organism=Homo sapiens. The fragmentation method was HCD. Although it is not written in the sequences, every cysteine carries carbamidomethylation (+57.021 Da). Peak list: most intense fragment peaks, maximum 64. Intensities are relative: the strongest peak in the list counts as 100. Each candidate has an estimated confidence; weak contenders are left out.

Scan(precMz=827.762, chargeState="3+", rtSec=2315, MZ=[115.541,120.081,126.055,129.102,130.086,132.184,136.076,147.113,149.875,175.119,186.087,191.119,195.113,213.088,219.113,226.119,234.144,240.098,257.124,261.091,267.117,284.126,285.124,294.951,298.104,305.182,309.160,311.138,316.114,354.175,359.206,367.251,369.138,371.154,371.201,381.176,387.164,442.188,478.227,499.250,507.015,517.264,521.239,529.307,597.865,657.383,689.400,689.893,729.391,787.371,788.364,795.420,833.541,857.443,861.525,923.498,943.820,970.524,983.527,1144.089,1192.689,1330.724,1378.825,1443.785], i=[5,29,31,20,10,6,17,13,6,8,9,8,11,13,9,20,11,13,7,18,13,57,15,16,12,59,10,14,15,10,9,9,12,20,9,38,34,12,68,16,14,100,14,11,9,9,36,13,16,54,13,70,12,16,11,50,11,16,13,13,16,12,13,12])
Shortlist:
* PPPADSAPQQN(deam)GQPLRPLVPDASK (moderate)
* PPPADSAPQ(deam)QNGQPLRPLVPDASK (very low)
* PPPADSAPQQNGQ(deam)PLRPLVPDASK (very low)
* PPPADSAPQQ(deam)NGQPLRPLVPDASK (very low)
These differ only in where the modification sits.
Annotated peaks for the first candidate:
| m/z | ion |
|---|---|
| 129.102 | y1-H2O |
| 130.086 | y1-NH3 |
| 147.113 | y1 |
| 195.113 | b2 |
| 234.144 | y2 |
| 284.126 | internal PAD |
| 305.182 | y3 |
| 354.175 | internal PQQ |
| 371.154 | internal PADS |
| 381.176 | internal PPAD |
| 478.227 | b5 |
| 499.250 | y5-H2O |
| 517.264 | y5 |
| 689.400 | y13 2+ |
| 923.498 | y17 2+ |
| 1144.089 | y22 2+ |
| 1192.689 | y11 |